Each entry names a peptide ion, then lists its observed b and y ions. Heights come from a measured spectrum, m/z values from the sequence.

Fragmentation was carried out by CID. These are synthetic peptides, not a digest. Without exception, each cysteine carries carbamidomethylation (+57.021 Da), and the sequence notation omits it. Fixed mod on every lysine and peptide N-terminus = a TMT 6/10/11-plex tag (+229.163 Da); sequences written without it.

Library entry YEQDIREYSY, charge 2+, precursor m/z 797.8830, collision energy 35
393.234 3 b1+
517.777 4 b6++
522.276 6 b2+
582.298 4 b7++
650.335 5 b3+
663.830 4 b8++
707.346 7 b9++
717.320 9 y5+
765.362 100 b4+
830.404 92 y6+
878.446 4 b5+
945.431 1 y7+
1073.490 4 y8+
1202.532 3 y9+

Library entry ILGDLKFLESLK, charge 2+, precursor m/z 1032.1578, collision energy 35
343.254 11 b1+
376.276 19 y1+
456.338 11 b2+
489.360 8 y2+
513.360 5 b3+
549.868 2 b6++
576.392 31 y3+
623.402 4 b7++
628.387 50 b4+
661.926 5 y7++
679.944 3 b8++
705.434 15 y4+
718.468 100 y8++
741.471 6 b5+
744.466 11 b9++
775.982 6 y9++
787.982 10 b10++
804.492 11 y10++
818.518 16 y5+
844.524 5 b11++
861.034 22 y11++
965.587 32 y6+
1098.729 24 b6+
1245.797 14 b7+
1322.845 14 y7+
1358.881 13 b8+
1435.929 38 y8+
1487.924 29 b9+
1550.956 4 y9+
1574.956 7 b10+
1607.977 16 y10+
1688.040 8 b11+
1721.061 15 y11+

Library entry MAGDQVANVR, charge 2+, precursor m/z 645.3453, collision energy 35
274.187 2 y2+
361.211 19 b1+
388.230 2 y3+
432.248 12 b2+
459.267 7 y4+
489.269 5 b3+
558.336 14 y5+
604.296 100 b4+
686.394 75 y6+
732.355 24 b5+
801.421 4 y7+
831.423 19 b6+
858.443 17 y8+
902.460 15 b7+
929.480 32 y9+
1016.503 17 b8+
1115.572 15 b9+

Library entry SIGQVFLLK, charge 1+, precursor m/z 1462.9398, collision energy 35
430.286 4 b2+
487.308 10 b3+
489.360 18 y2+
602.444 22 y3+
615.366 52 b4+
714.435 60 b5+
749.512 34 y4+
848.581 12 y5+
861.503 84 b6+
974.587 100 b7+
976.639 14 y6+
1033.661 22 y7+
1087.671 60 b8+
1146.745 12 y8+

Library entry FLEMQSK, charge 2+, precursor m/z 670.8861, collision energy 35
376.276 34 y1+
377.239 68 b1+
463.308 50 y2+
490.323 56 b2+
591.366 50 y3+
619.365 100 b3+
722.407 99 y4+
750.406 34 b4+
851.449 75 y5+
878.464 34 b5+
964.534 98 y6+
965.496 48 b6+

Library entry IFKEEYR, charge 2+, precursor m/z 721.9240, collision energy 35
338.182 80 y2+
343.254 11 b1+
467.225 19 y3+
477.266 1 y5++
488.815 6 b4++
490.323 3 b2+
550.801 8 y6++
553.337 14 b5++
596.267 6 y4+
634.868 23 b6++
847.581 7 b3+
953.525 6 y5+
976.623 31 b4+
1100.594 22 y6+
1105.666 100 b5+
1268.729 18 b6+

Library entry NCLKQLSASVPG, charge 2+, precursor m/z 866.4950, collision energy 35
608.368 3 b6++
651.884 5 b7++
687.402 8 b8++
730.918 43 b9++
780.453 100 b10++
828.979 2 b11++
1559.898 1 b10+